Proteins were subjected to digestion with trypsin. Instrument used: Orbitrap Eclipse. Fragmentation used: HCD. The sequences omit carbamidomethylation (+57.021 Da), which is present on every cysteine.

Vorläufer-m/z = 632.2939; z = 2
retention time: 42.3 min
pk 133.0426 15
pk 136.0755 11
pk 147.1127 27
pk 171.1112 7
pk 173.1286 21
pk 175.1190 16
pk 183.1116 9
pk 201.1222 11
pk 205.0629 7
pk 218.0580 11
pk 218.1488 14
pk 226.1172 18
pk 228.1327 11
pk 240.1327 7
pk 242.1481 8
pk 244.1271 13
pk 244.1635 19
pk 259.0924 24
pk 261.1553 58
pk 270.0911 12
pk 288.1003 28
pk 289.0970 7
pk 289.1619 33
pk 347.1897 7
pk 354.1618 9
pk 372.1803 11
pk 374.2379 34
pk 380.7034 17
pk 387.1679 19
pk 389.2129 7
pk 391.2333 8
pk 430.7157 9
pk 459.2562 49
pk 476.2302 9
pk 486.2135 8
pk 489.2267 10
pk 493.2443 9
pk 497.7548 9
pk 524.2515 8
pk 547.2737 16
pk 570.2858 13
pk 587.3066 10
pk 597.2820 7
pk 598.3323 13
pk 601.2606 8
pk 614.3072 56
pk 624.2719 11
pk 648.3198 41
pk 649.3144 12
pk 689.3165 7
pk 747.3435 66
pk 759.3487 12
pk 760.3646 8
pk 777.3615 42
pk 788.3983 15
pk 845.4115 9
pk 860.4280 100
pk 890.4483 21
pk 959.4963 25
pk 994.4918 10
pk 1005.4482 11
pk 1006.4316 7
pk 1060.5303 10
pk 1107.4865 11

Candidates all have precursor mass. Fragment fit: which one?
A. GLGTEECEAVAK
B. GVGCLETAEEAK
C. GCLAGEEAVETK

GVGCLETAEEAK, labeled B.

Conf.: 99%
Labelled peaks: y7+ 777.3615 | y6+ 648.3198 | y1+ 147.1127 | y8+ 890.4483 | y5+ 547.2737 | C(cam) immonium 133.0426 | y2+ 218.1488 | y7-H2O+ 759.3487 | y10+ 1107.4865 | y2-NH3+ 201.1222 | y4+ 476.2302 | y3+ 347.1897